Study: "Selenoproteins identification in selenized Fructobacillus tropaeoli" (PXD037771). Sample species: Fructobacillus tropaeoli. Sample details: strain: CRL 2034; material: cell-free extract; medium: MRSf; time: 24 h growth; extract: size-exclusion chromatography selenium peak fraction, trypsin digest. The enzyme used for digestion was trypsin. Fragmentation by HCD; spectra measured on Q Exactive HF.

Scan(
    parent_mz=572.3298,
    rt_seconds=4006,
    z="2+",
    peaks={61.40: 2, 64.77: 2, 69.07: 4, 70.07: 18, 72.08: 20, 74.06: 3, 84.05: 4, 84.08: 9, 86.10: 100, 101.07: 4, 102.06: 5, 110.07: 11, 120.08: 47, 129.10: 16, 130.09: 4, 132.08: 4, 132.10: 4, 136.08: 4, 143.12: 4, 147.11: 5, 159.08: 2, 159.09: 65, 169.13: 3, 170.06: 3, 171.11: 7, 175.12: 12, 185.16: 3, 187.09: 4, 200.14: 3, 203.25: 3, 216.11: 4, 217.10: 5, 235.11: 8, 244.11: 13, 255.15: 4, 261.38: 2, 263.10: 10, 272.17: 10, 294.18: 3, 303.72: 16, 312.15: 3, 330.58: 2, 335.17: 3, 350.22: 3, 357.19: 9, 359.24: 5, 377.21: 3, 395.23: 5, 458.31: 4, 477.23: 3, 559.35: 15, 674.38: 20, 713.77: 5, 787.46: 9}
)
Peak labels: [(175.12, "y(1) +R"), (359.24, "y(3) +AL"), (458.31, "y(4) +V"), (559.35, "y(5) +T"), (674.38, "y(6) +D"), (787.46, "y(7) +L"), (171.11, "b(2) +IG"), (357.19, "b(3) +W"), (143.12, "a(2)"), (216.11, "internal GW-CO"), (244.11, "internal GW"), (72.08, "imm V"), (74.06, "imm T"), (86.10, "imm L/I"), (159.09, "imm W")]
Suggested sequence: IGWLDTVALR
Confidence in the match: 0.99
Chemical formula: C53H86N14O14
Precursor mass error: +0.2 ppm
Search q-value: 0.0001
Taxon: Fructobacillus tropaeoli
Order not shown by the fragments: I1-G2, A8-L9